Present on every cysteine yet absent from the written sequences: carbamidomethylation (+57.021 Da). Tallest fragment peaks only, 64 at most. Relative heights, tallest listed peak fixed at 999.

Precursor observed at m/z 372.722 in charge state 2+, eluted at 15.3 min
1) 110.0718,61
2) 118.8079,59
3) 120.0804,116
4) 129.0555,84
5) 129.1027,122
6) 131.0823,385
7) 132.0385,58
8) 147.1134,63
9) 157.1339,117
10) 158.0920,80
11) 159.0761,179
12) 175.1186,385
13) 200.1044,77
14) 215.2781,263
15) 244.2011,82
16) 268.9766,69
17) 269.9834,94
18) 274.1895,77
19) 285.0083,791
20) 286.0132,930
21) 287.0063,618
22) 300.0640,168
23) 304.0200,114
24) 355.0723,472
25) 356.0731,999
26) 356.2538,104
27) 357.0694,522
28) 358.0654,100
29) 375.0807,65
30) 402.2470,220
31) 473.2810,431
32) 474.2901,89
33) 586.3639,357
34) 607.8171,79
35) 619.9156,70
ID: SALAQVR (confidence 99%)
PTMs: none | Theoretical neutral mass: 743.4290 Da | Intensity explained: 25% | Bond coverage: 5 of 6 | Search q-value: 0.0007 | From protein: Phthiocerol dimycocerosate exporter MmpL7 (mmpL7, P9WJU7) | Position in protein: 634-640 | Protein's organism: Mycobacterium tuberculosis | Stretches of unproven order: S1-A2
Fragment matches:
131.0823 a2
158.0920 y1-NH3
159.0761 b2
175.1186 y1
274.1895 y2
402.2470 y3
473.2810 y4
586.3639 y5

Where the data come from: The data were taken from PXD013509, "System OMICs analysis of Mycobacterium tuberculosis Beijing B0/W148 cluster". The sample was prepared from Mycobacterium tuberculosis. The sample: material: cells; medium: Middlebrook 7H9 with OADC; extract: whole-cell lysate, in-gel trypsin digest. The proteins were cleaved with trypsin. The instrument was Q Exactive.